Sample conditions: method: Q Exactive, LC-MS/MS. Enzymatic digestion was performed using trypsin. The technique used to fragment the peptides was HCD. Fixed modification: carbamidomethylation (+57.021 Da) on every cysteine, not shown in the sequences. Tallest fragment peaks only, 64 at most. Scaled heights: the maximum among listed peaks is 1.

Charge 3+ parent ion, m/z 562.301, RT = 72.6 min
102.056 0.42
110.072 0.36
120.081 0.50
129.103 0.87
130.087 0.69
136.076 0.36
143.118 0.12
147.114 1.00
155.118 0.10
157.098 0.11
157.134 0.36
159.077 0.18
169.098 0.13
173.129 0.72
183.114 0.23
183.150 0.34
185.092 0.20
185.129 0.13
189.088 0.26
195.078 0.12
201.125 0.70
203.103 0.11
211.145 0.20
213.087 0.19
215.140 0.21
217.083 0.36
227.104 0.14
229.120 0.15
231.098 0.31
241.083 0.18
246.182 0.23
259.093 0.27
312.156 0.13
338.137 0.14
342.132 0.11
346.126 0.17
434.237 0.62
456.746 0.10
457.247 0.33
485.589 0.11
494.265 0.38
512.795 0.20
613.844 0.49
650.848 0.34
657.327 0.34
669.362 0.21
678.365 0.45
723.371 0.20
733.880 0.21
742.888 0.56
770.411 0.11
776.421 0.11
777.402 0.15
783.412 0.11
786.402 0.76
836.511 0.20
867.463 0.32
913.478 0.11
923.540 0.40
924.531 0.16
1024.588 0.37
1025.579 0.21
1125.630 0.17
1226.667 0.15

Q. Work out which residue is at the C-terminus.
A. K, lysine.

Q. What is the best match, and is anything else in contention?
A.
1. LSEETTTSSSRIFVK | 0.99

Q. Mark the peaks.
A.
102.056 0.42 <immonium E>
110.072 0.36 <?>
120.081 0.50 <immonium F>
129.103 0.87 <y1-H2O>
130.087 0.69 <y1-NH3>
136.076 0.36 <?>
143.118 0.12 <?>
147.114 1.00 <y1>
155.118 0.10 <?>
157.098 0.11 <?>
157.134 0.36 <?>
159.077 0.18 <?>
169.098 0.13 <?>
173.129 0.72 <a2>
183.114 0.23 <b2-H2O>
183.150 0.34 <?>
185.092 0.20 <int(TT-H2O)>
185.129 0.13 <?>
189.088 0.26 <int(TS)>
195.078 0.12 <?>
201.125 0.70 <b2>
203.103 0.11 <int(TT)>
211.145 0.20 <?>
213.087 0.19 <int(ET-H2O)>
215.140 0.21 <?>
217.083 0.36 <int(SE)>
227.104 0.14 <?>
229.120 0.15 <?>
231.098 0.31 <int(ET)>
241.083 0.18 <int(EE-H2O)>
246.182 0.23 <y2>
259.093 0.27 <int(EE)>
312.156 0.13 <b3-H2O>
338.137 0.14 <?>
342.132 0.11 <?>
346.126 0.17 <int(SEE)>
434.237 0.62 <?>
456.746 0.10 <?>
457.247 0.33 <?>
485.589 0.11 <?>
494.265 0.38 <?>
512.795 0.20 <y9^2>
613.844 0.49 <y11^2>
650.848 0.34 <?>
657.327 0.34 <?>
669.362 0.21 <y12-H2O^2>
678.365 0.45 <y12^2>
723.371 0.20 <?>
733.880 0.21 <y13-H2O^2>
742.888 0.56 <y13^2>
770.411 0.11 <?>
776.421 0.11 <?>
777.402 0.15 <y14-H2O^2>
783.412 0.11 <?>
786.402 0.76 <y14^2>
836.511 0.20 <y7>
867.463 0.32 <?>
913.478 0.11 <?>
923.540 0.40 <y8>
924.531 0.16 <?>
1024.588 0.37 <y9>
1025.579 0.21 <?>
1125.630 0.17 <y10>
1226.667 0.15 <y11>

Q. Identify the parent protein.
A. Pre-mRNA-splicing factor CWC22 homolog (CWC22, Q9HCG8), residues 570 to 584.

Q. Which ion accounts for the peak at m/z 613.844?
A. m/z 613.844, ion y11^2, the last 11 residues (TTTSSSRIFVK), charge 2+.